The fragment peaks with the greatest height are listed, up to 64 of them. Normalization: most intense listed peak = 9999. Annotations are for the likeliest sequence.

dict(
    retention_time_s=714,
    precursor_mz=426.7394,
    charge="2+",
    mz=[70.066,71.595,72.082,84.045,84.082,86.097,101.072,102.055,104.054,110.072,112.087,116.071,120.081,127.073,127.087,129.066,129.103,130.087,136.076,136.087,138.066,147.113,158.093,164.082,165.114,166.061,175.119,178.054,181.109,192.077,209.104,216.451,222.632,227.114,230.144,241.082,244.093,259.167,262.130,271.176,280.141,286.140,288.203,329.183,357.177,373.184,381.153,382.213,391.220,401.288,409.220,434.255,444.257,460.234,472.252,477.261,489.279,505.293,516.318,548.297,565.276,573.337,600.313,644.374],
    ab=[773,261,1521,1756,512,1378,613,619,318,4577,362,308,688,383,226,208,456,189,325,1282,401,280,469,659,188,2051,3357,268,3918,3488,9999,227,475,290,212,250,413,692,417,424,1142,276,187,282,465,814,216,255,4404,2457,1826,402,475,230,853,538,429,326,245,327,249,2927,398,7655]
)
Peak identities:
  175.119 y1 +R
  288.203 y2 +I
  401.288 y3 +L
  516.318 y4 +D
  573.337 y5 +G
  644.374 y6 +A
  391.220 y7++ +H
  209.104 b2 +AH
  280.141 b3 +A
  565.276 b6 +GDL
  158.093 y1-NH3
  271.176 y2-NH3
  382.213 y7-H2O++
  262.130 b3-H2O
  181.109 a2
  101.072 internal AG-CO
  129.066 internal AG
  244.093 internal AGD
  286.140 internal GDL
  357.177 internal AGDL
  381.153 internal HAGD
  86.097 Imm-L/I
  110.072 Imm-H
  112.087 Imm-R-NH3
Shortlist:
#1 AHAGDLIR | 0.99
Theoretical neutral mass: 851.4613 Da | Mass error: +3.4 ppm | Bond coverage: 7 of 7 | Organism: Candidatus Nitrospira

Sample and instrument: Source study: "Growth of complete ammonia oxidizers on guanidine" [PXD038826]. The biological material was derived from Candidatus Nitrospira inopinata. The proteins were cleaved with trypsin. Mass spectrometer Q Exactive HF, fragmentation HCD.